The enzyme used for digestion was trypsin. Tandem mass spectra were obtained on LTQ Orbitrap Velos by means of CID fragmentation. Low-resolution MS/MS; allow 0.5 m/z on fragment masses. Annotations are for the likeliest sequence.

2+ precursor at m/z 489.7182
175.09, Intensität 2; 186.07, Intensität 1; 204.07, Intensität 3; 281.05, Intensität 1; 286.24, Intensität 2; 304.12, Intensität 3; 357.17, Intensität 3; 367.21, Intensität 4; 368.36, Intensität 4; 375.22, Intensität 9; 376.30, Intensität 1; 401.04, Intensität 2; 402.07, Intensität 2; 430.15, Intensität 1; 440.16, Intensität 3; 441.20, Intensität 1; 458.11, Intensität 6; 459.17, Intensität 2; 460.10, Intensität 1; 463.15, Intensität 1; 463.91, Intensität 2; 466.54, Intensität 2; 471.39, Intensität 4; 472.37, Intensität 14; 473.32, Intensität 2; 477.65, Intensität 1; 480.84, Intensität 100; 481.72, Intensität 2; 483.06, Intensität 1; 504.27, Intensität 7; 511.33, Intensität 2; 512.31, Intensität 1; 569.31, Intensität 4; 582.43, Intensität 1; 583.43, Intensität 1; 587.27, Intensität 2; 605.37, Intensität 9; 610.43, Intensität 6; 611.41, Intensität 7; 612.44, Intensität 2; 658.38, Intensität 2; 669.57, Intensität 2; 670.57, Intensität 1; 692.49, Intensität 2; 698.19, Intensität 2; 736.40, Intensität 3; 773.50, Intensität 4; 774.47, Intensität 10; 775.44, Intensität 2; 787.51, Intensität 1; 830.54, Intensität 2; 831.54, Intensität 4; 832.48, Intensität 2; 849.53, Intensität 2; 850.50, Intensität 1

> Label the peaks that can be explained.
304.12 y2 +ER; 375.22 y3 +A; 504.27 y4 +E; 605.37 y5 +T; 736.40 y6 +M; 458.11 b4-17; 480.84 precursor-18^2; 376.30 y3 iso1; 459.17 b4-17 iso1

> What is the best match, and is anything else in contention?
QNMTEAER, 99%

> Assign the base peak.
m/z 480.84 = precursor-18^2; the whole peptide after loss of water.

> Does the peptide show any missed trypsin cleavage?
Count: 0.